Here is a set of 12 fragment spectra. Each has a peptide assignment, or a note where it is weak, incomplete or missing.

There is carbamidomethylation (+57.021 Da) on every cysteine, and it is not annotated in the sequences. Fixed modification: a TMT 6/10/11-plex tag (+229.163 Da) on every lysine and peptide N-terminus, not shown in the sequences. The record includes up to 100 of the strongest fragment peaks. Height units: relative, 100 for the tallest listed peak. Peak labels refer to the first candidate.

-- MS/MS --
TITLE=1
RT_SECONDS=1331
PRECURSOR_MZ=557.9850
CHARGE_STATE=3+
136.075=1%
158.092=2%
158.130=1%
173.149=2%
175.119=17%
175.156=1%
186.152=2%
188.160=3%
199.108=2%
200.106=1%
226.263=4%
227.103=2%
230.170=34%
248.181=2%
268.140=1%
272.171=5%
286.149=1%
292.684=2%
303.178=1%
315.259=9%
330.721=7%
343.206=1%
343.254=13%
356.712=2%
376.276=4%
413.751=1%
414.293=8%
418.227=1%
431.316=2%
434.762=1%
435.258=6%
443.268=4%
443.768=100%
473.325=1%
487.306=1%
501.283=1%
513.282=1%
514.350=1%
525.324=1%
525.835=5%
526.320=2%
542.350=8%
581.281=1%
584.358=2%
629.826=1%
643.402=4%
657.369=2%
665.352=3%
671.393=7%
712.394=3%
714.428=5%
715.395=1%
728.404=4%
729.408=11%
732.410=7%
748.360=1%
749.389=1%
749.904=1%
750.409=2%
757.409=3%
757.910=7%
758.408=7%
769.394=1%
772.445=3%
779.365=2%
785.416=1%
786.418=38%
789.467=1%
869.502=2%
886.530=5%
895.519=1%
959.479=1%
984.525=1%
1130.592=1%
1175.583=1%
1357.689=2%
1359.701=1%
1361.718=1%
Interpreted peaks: 175.119 (y1) | 303.178 (y2) | 330.721 (y3²⁺) | 886.530 (y5) | 443.768 (y5²⁺) | 501.283 (y6²⁺) | 1130.592 (y7) | 629.826 (y8²⁺) | 665.352 (y9²⁺) | 343.254 (b1) | 414.293 (b2) | 542.350 (b3) | 671.393 (b4) | 786.418 (b5) | 158.092 (y1-NH3) | 286.149 (y2-NH3) | 643.402 (y3-NH3) | 772.445 (y4-NH3) | 869.502 (y5-NH3) | 434.762 (y5-H2O²⁺) | 435.258 (y5-NH3²⁺) | 984.525 (y6-NH3) | 525.324 (b3-NH3) | 769.394 (b5-NH3) | 315.259 (a1) | 514.350 (a3) | 199.108 (internal PE-CO) | 227.103 (internal PE) | 487.306 (internal EK) | 584.358 (internal PEK) | 230.170 (whole tag)
Assignment: IAQEDPEKQR
Match probability: 99%
Neutral mass: 1670.933 Da
Residues the ladder does not order: P6-E7

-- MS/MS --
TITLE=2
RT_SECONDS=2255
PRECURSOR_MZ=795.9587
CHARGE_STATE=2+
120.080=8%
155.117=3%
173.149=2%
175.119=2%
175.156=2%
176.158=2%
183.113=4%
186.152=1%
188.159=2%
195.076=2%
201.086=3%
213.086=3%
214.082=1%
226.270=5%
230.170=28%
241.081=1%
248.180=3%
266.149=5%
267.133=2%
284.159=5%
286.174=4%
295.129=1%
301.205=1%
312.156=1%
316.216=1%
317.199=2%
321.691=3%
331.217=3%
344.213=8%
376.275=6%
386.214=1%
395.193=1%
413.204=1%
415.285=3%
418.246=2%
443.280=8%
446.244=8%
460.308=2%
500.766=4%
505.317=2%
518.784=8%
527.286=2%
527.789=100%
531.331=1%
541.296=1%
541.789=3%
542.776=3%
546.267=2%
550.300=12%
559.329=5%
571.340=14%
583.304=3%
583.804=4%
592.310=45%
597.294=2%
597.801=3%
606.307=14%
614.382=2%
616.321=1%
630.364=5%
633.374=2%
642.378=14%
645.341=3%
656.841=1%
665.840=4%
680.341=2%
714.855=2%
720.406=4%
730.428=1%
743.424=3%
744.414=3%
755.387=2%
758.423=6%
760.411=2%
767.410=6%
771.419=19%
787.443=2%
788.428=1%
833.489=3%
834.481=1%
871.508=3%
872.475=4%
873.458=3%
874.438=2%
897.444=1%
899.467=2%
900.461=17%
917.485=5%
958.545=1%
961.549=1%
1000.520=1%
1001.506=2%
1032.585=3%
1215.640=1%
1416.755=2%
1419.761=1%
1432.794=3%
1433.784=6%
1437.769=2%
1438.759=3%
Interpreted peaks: 376.275 (y1) | 505.317 (y2) | 633.374 (y3) | 720.406 (y4) | 833.489 (y5) | 961.549 (y6) | 1032.585 (y7) | 317.199 (b1) | 446.244 (b2) | 559.329 (b3) | 630.364 (b4) | 758.423 (b5) | 871.508 (b6) | 958.545 (b7) | 1215.640 (b9) | 418.246 (a2) | 531.331 (a3) | 730.428 (a5) | 787.443 (prec-NH3²⁺) | 230.170 (whole tag)
Assignment: SEIAQLSQEK
Match probability: 90%
Neutral mass: 1589.903 Da
Residues the ladder does not order: none

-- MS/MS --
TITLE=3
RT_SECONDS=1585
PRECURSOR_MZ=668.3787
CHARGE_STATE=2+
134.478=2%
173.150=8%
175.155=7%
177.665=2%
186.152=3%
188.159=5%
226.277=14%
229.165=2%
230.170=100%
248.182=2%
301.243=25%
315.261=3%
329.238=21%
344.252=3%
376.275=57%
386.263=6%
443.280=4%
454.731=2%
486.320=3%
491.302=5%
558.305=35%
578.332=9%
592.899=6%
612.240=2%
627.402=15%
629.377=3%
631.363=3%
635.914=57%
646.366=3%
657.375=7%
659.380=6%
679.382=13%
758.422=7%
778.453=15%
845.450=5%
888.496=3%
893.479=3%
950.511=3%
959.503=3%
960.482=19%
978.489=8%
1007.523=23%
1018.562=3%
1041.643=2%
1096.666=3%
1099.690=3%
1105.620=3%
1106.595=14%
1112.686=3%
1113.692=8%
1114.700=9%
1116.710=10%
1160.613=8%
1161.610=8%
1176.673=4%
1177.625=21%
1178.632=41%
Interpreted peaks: 376.275 (y1) | 491.302 (y2) | 578.332 (y3) | 679.382 (y4) | 778.453 (y5) | 893.479 (y6) | 950.511 (y7) | 1007.523 (y8) | 329.238 (b1) | 386.263 (b2) | 443.280 (b3) | 558.305 (b4) | 657.375 (b5) | 758.422 (b6) | 845.450 (b7) | 960.482 (b8) | 301.243 (a1) | 629.377 (a5) | 659.380 (prec-H2O²⁺) | 230.170 (whole tag)
Assignment: VGGDVTSDK
Match probability: 99%
Neutral mass: 1334.743 Da
Residues the ladder does not order: none

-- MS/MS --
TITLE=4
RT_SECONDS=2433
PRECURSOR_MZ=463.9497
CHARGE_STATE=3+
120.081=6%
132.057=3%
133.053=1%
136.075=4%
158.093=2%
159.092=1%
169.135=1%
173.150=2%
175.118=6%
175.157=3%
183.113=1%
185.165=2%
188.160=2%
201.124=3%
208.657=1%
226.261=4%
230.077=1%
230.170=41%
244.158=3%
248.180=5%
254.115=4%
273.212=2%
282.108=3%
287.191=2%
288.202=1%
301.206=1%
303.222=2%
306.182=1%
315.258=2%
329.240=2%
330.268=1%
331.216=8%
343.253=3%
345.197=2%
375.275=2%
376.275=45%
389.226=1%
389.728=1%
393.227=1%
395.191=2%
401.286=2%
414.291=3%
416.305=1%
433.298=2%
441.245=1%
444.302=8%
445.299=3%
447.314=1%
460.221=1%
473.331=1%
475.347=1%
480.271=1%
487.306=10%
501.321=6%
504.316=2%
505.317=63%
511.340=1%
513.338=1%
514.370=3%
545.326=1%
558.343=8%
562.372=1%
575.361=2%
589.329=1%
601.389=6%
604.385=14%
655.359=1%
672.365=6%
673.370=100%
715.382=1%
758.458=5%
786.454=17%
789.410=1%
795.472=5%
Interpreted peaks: 376.275 (y1) | 505.317 (y2) | 604.385 (y3) | 331.216 (b1) | 444.302 (b2) | 501.321 (b3) | 558.343 (b4) | 673.370 (b5) | 786.454 (b6) | 487.306 (y2-H2O) | 244.158 (y2-H2O²⁺) | 655.359 (b5-H2O) | 303.222 (a1) | 416.305 (a2) | 473.331 (a3) | 758.458 (a6) | 230.077 (internal GGD) | 230.170 (whole tag)
Assignment: TIGGDLVEK
Match probability: 99%
Neutral mass: 1388.827 Da
Residues the ladder does not order: none

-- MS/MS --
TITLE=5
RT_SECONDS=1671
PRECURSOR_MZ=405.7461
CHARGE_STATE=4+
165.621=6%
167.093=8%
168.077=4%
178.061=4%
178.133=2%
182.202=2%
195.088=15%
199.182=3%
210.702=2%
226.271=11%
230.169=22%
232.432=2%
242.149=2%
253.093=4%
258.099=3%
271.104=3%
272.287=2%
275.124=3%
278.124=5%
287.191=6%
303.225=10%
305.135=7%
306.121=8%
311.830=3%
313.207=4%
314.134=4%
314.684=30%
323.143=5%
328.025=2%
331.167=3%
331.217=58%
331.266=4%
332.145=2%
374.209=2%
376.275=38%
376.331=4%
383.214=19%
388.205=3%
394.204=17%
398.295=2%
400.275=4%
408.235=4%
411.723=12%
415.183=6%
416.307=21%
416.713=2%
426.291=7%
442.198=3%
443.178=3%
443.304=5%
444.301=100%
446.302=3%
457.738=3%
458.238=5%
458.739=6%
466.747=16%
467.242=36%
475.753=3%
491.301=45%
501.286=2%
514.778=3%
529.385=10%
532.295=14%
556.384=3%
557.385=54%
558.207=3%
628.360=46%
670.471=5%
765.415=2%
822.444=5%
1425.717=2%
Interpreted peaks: 376.275 (y1) | 491.301 (y2) | 628.360 (y3) | 314.684 (y3²⁺) | 765.415 (y4) | 383.214 (y4²⁺) | 822.444 (y5) | 411.723 (y5²⁺) | 475.753 (y6²⁺) | 532.295 (y7²⁺) | 331.217 (b1) | 444.301 (b2) | 557.385 (b3) | 670.471 (b4) | 374.209 (y4-H2O²⁺) | 466.747 (y6-H2O²⁺) | 467.242 (y6-NH3²⁺) | 426.291 (b2-H2O) | 303.225 (a1) | 416.307 (a2) | 529.385 (a3) | 167.093 (internal GH-CO) | 195.088 (internal GH) | 242.149 (internal LQ) | 253.093 (internal HD) | 275.124 (internal HH) | 323.143 (internal QGH) | 332.145 (internal GHH) | 230.169 (whole tag)
Assignment: TLLLQGHHDK
Match probability: 99%
Neutral mass: 1618.955 Da
Residues the ladder does not order: none

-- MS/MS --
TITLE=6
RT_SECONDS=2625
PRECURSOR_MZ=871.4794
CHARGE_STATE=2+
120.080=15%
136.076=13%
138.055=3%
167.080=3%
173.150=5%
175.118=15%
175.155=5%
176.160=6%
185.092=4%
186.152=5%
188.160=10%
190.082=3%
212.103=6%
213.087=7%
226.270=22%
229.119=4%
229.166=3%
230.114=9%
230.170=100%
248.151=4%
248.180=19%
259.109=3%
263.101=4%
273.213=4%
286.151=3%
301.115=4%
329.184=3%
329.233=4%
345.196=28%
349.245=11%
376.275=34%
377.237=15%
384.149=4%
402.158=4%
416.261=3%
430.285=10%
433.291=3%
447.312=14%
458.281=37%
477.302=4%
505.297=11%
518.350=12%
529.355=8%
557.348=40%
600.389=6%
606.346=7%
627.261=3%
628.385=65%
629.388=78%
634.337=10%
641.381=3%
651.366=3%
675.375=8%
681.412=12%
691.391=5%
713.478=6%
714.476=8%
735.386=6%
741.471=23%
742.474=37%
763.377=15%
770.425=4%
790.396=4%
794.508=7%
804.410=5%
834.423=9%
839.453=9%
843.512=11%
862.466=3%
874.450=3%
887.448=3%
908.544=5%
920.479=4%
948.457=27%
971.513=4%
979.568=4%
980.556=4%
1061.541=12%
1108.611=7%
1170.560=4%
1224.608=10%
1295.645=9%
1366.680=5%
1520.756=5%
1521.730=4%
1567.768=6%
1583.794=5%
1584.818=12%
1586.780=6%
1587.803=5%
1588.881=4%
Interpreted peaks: 376.275 (y1) | 447.312 (y2) | 518.350 (y3) | 681.412 (y4) | 794.508 (y5) | 908.544 (y6) | 979.568 (y7) | 1108.611 (y8) | 377.237 (b1) | 505.297 (b2) | 634.337 (b3) | 763.377 (b4) | 834.423 (b5) | 948.457 (b6) | 1061.541 (b7) | 1224.608 (b8) | 1295.645 (b9) | 1366.680 (b10) | 430.285 (y2-NH3) | 349.245 (a1) | 477.302 (a2) | 606.346 (a3) | 735.386 (a4) | 862.466 (prec-H2O²⁺) | 120.080 (imm F) | 136.076 (imm Y) | 230.170 (whole tag)
Assignment: FQEEANIYAAK
Match probability: 50%
Next best: FQEEANLYAAK [50%]
I/L variants: identical fragment masses.
Neutral mass: 1740.944 Da

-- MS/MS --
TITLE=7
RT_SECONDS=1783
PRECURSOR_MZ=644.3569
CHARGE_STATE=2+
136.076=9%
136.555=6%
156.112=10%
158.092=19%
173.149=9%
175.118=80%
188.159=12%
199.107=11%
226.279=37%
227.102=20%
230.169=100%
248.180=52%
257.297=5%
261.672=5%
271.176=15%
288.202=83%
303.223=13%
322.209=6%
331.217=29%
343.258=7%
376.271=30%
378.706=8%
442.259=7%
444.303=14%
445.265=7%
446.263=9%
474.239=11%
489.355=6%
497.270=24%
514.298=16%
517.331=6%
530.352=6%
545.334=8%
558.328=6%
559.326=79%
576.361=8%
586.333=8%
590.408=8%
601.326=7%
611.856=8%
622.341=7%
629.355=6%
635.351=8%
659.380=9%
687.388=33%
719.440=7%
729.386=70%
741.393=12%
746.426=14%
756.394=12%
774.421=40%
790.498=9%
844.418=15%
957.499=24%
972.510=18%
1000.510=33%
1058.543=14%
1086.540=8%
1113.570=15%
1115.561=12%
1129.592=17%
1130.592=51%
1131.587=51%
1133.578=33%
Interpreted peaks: 175.118 (y1) | 288.202 (y2) | 514.298 (y4) | 601.326 (y5) | 729.386 (y6) | 844.418 (y7) | 957.499 (y8) | 331.217 (b1) | 444.303 (b2) | 559.326 (b3) | 687.388 (b4) | 774.421 (b5) | 1000.510 (b7) | 158.092 (y1-NH3) | 271.176 (y2-NH3) | 497.270 (y4-NH3) | 756.394 (b5-H2O) | 303.223 (a1) | 746.426 (a5) | 635.351 (prec-H2O²⁺) | 199.107 (internal PE-CO) | 227.102 (internal PE) | 230.169 (whole tag)
Assignment: TLDQSPELR
Match probability: 99%
Neutral mass: 1286.699 Da
Residues the ladder does not order: P6-E7

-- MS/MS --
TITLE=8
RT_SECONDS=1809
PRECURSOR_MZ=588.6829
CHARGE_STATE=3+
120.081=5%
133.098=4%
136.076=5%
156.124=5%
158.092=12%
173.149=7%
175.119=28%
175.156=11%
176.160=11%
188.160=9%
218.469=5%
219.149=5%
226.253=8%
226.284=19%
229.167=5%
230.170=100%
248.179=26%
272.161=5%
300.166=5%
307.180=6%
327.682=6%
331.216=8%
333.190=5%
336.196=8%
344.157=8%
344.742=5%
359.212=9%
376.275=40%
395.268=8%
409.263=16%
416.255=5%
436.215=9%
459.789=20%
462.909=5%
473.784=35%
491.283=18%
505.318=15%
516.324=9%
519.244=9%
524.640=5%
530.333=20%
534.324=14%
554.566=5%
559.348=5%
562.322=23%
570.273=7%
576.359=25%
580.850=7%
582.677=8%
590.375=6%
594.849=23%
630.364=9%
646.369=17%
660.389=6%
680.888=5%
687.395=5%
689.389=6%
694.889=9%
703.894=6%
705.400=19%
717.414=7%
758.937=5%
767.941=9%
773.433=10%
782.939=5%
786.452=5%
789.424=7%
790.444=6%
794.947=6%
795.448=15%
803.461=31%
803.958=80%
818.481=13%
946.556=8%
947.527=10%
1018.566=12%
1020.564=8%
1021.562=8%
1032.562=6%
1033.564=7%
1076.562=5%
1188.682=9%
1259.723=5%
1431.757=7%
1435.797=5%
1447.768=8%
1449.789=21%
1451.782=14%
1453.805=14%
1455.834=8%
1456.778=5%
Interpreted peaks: 376.275 (y1) | 505.318 (y2) | 576.359 (y3) | 705.400 (y4) | 818.481 (y5) | 947.527 (y6) | 1076.562 (y7) | 717.414 (y8²⁺) | 331.216 (b1) | 344.742 (b2²⁺) | 409.263 (b3²⁺) | 946.556 (b4) | 473.784 (b4²⁺) | 530.333 (b5²⁺) | 1188.682 (b6) | 594.849 (b6²⁺) | 1259.723 (b7) | 630.364 (b7²⁺) | 694.889 (b8²⁺) | 687.395 (y4-H2O) | 582.677 (prec-H2O³⁺) | 230.170 (whole tag)
Assignment: TKEELEAEK
Match probability: 99%
Neutral mass: 1763.027 Da
Residues the ladder does not order: none

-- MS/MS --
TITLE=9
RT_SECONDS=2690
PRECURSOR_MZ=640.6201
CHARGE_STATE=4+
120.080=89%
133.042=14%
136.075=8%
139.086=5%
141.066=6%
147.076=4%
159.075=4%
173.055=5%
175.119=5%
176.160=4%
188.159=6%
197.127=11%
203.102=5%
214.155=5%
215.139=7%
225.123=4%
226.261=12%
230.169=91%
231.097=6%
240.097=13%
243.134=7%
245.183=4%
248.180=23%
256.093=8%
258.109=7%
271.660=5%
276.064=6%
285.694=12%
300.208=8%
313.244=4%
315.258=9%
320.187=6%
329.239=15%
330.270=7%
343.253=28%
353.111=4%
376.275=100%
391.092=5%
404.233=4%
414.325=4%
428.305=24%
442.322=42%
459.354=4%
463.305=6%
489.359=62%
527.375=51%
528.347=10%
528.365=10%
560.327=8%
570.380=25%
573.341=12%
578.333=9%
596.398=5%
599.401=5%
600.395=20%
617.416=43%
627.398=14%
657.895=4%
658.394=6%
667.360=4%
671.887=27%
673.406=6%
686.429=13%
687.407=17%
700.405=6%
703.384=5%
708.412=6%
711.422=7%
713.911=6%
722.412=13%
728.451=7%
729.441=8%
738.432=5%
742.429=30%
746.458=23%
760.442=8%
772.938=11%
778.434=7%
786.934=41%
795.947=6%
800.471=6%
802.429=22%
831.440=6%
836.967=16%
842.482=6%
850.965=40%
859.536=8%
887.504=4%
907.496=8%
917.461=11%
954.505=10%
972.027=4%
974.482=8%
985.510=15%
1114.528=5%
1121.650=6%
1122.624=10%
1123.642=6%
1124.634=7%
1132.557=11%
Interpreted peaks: 376.275 (y1) | 489.359 (y2) | 245.183 (y2²⁺) | 617.416 (y3) | 746.458 (y4) | 859.536 (y5) | 343.253 (b1) | 442.322 (b2) | 570.380 (b3) | 627.398 (b4) | 742.429 (b5) | 985.510 (b7) | 671.887 (b8²⁺) | 722.412 (b9²⁺) | 786.934 (b10²⁺) | 850.965 (b11²⁺) | 907.496 (b12²⁺) | 972.027 (b13²⁺) | 600.395 (y3-NH3) | 728.451 (y4-H2O) | 315.258 (a1) | 414.325 (a2) | 173.055 (internal GD) | 203.102 (internal TE-CO) | 215.139 (internal LE-CO) | 225.123 (internal LE-H2O) | 231.097 (internal TE) | 240.097 (internal EQ-H2O) | 243.134 (internal LE) | 258.109 (internal EQ) | 703.384 (internal DKTE) | 230.169 (whole tag)
Assignment: LVQGDQDKTEQLEQLK
Match probability: 99%
Neutral mass: 2558.451 Da
Residues the ladder does not order: Q6-D7

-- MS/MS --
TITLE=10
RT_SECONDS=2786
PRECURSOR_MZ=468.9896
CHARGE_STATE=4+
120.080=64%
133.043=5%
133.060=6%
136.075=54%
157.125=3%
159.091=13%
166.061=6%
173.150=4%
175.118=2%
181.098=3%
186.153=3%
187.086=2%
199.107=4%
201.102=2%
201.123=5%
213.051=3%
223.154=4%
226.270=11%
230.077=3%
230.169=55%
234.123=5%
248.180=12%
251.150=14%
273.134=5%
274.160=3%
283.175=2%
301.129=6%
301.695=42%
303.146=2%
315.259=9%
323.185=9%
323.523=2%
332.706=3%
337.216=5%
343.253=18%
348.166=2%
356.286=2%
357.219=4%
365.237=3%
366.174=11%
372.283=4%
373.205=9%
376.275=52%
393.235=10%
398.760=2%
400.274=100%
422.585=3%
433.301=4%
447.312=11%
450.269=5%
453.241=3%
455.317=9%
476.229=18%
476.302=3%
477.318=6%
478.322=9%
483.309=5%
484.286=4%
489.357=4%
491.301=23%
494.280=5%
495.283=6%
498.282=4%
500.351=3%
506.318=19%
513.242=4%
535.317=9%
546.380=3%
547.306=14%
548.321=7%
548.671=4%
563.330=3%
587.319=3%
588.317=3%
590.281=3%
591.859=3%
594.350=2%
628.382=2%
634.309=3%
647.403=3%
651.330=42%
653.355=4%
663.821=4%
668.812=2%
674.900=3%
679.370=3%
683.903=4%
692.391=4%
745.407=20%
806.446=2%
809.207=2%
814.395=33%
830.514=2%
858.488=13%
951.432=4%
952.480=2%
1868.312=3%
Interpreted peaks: 376.275 (y1) | 491.301 (y2) | 651.330 (y3) | 814.395 (y4) | 476.229 (y5²⁺) | 590.281 (y7²⁺) | 663.821 (y8²⁺) | 343.253 (b1) | 400.274 (b2) | 547.306 (b3) | 634.309 (y3-NH3) | 483.309 (b3-CH4SO) | 745.407 (b5-CH4SO) | 858.488 (b6-CH4SO) | 315.259 (a1) | 372.283 (a2) | 223.154 (internal LH-CO) | 251.150 (internal LH) | 273.134 (internal HY-CO) | 301.129 (internal HY) | 366.174 (internal DLH) | 513.242 (internal FDLH) | 120.080 (imm F) | 133.043 (imm C(cam)) | 136.075 (imm Y) | 230.169 (whole tag)
Assignment: LGM(ox)FDLHYCDK
Match probability: 99%
Neutral mass: 1871.929 Da
Residues the ladder does not order: D5-L6

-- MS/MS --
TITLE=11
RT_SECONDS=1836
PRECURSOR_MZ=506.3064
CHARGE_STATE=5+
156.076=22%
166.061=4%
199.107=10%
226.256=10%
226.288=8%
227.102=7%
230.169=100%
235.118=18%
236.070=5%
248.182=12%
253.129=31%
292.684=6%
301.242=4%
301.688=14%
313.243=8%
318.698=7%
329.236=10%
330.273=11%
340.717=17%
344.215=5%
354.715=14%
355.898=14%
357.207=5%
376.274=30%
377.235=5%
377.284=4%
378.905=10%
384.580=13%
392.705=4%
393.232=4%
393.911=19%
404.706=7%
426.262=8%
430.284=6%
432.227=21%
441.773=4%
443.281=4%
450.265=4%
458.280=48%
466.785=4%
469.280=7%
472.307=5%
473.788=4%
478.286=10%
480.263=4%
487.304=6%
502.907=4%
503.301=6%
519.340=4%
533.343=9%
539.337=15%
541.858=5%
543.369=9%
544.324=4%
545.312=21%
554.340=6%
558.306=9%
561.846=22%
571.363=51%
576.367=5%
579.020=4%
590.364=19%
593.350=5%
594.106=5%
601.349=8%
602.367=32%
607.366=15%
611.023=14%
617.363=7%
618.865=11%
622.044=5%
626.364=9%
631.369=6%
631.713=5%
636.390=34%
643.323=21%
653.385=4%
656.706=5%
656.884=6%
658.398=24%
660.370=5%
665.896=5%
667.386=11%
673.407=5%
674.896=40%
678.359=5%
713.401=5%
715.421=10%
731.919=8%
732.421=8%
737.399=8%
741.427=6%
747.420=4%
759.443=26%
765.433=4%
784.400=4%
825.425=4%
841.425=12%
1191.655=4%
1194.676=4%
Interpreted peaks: 376.274 (y1) | 539.337 (y2) | 636.390 (y3) | 318.698 (y3²⁺) | 765.433 (y4) | 561.846 (y5²⁺) | 626.364 (y6²⁺) | 674.896 (y7²⁺) | 450.265 (y7³⁺) | 731.919 (y8²⁺) | 607.366 (y9³⁺) | 329.236 (b1) | 458.280 (b2) | 571.363 (b3) | 354.715 (b4²⁺) | 533.343 (b5²⁺) | 355.898 (b5³⁺) | 590.364 (b6²⁺) | 393.911 (b6³⁺) | 426.262 (b7³⁺) | 469.280 (b8³⁺) | 747.420 (y4-H2O) | 617.363 (y6-H2O²⁺) | 665.896 (y7-H2O²⁺) | 301.242 (a1) | 430.284 (a2) | 543.369 (a3) | 713.401 (internal PEKE) | 230.169 (whole tag) | 732.421 (y8²⁺ M+1)
Assignment: VELHKNPEKEPYK
Match probability: 99%
Neutral mass: 2526.496 Da
Residues the ladder does not order: none

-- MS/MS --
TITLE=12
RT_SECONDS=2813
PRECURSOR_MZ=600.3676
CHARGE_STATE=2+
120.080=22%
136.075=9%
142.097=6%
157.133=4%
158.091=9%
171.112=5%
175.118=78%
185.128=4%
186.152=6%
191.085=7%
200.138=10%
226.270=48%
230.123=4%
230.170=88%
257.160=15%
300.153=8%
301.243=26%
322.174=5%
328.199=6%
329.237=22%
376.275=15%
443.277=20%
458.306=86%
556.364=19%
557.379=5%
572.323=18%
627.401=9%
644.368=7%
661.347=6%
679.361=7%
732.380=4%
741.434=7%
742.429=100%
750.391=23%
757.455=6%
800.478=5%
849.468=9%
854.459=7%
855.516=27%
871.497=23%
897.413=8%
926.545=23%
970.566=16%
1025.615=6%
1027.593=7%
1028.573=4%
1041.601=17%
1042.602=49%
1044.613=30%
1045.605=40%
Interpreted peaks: 175.118 (y1) | 458.306 (y4) | 644.368 (y6) | 757.455 (y7) | 871.497 (y8) | 329.237 (b1) | 443.277 (b2) | 556.364 (b3) | 627.401 (b4) | 742.429 (b5) | 855.516 (b6) | 926.545 (b7) | 1025.615 (b8) | 158.091 (y1-NH3) | 257.160 (y2-NH3) | 328.199 (y3-NH3) | 301.243 (a1) | 157.133 (internal IA-CO) | 171.112 (internal AV) | 185.128 (internal IA) | 300.153 (internal IAD) | 230.170 (whole tag)
Assignment: VNIADLAVR
Match probability: 99%
Neutral mass: 1198.721 Da
Residues the ladder does not order: none

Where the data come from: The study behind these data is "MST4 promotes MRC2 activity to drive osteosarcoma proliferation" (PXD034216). Organism(s): Homo sapiens. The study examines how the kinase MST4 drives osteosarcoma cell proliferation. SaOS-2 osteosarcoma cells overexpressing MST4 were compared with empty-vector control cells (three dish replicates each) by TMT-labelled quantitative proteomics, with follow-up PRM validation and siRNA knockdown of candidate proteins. Sample conditions: strain: SaOS-2; material: osteosarcoma cells; tmt mix: MST4 overexpression and empty vector control, three replicates each. Proteins were subjected to digestion with trypsin. Fragmentation was carried out by HCD, with Orbitrap Fusion as the instrument.